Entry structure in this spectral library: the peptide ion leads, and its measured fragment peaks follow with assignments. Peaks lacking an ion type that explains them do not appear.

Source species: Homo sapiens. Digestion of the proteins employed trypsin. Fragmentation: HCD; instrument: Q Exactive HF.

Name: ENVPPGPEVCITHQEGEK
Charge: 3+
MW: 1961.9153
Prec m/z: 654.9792
          mz    rel. int.        label
     147.113        0.101           y1
     155.082        0.071      int(PG)
     159.077        0.336   int(EG-CO)
     187.071        0.202      int(EG)
     197.129        0.072      int(VP)
     216.098        0.077           a2
     226.082        0.525       b2-H2O
     227.065        0.079       b2-NH3
     227.104        0.086      int(PE)
     244.093        0.866           b2
     276.155        0.065           y2
     325.150        0.070       b3-H2O
     333.177        0.091           y3
     343.161        0.111           b3
     540.928        0.311       y15+++
     590.277        0.079           y5
     685.314        0.123        y12++
     713.831        0.089        y13++
     727.343        0.087           y6
     762.362        0.577        y14++
     810.889        1.000        y15++
     828.378        0.147           y7
    1044.473        0.153           y9
    1143.541        0.097          y10
P(correct): 0.99

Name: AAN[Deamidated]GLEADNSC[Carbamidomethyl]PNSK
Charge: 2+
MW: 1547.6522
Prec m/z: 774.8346
          mz    rel. int.        label
     115.087        0.254           a2
     143.082        0.274           b2
     234.142        0.156           y2
     258.109        0.154           b3
     315.130        0.293           b4
     357.176        0.238 int(AN[Deamidated]GL)
     400.218        0.324           a5
     428.216        0.182           b5
     445.240        1.000           y4
     605.266        0.222           y5
     806.350        0.324           y7
     921.369        0.244           y8
     992.415        0.648           y9
    1104.424        0.244          b11
    1121.465        0.639          y10
    1234.535        0.163          y11
P(correct): 0.98

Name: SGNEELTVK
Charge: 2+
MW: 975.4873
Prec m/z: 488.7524
          mz    rel. int.        label
     102.056        0.144   E immonium
     117.066        0.468           a2
     129.103        1.000       y1-H2O
     130.086        0.397       y1-NH3
     145.061        0.700           b2
     147.113        0.723           y1
     246.180        0.201           y2
     347.228        0.476           y3
     460.315        0.425           y4
     718.393        0.522           y6
     815.419        0.133       y7-NH3
     832.439        0.227           y7
     872.431        0.199       y8-NH3
P(correct): 0.99

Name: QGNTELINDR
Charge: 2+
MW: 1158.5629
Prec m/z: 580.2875
          mz    rel. int.        label
      84.045        0.512 E-H2O immonium
      86.097        0.427 L/I immonium
     101.071        0.335           a1
     102.055        0.167   E immonium
     112.087        0.130 R-NH3 immonium
     168.078        0.214       b2-H2O
     175.119        0.896           y1
     186.091        0.150           b2
     283.104        0.201       b3-NH3
     384.149        0.261       b4-NH3
     404.188        0.609           y3
     517.271        0.685           y4
     571.284        1.000 precursor-H2O++
     630.357        0.930           y5
     741.377        0.134       y6-H2O
     759.390        0.625           y6
     860.443        0.286           y7
     957.456        0.124       y8-NH3
     974.476        0.245           y8
P(correct): 0.99

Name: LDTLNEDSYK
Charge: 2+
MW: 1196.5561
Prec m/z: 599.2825
          mz    rel. int.        label
     129.102        0.328       y1-H2O
     130.086        0.155       y1-NH3
     136.075        0.412   Y immonium
     147.113        0.301           y1
     187.144        1.000   int(TL-CO)
     189.087        0.055   int(DT-CO)
     197.128        0.220  int(TL-H2O)
     201.123        0.562           a2
     215.139        0.392      int(TL)
     217.081        0.158      int(DT)
     229.118        0.584           b2
     244.092        0.179      int(NE)
     310.177        0.117           y2
     312.155        0.209       b3-H2O
     330.165        0.229           b3
     359.121        0.061     int(NED)
     397.205        0.286           y3
     512.231        0.155           y4
     540.262        0.134       b5-NH3
     641.276        0.109           y5
     669.311        0.053       b6-NH3
     738.290        0.058       y6-NH3
     755.318        0.658           y6
     783.349        0.375       b7-H2O
     868.408        0.336           y7
     969.452        0.505           y8
    1066.464        0.136       y9-H2O
P(correct): 0.99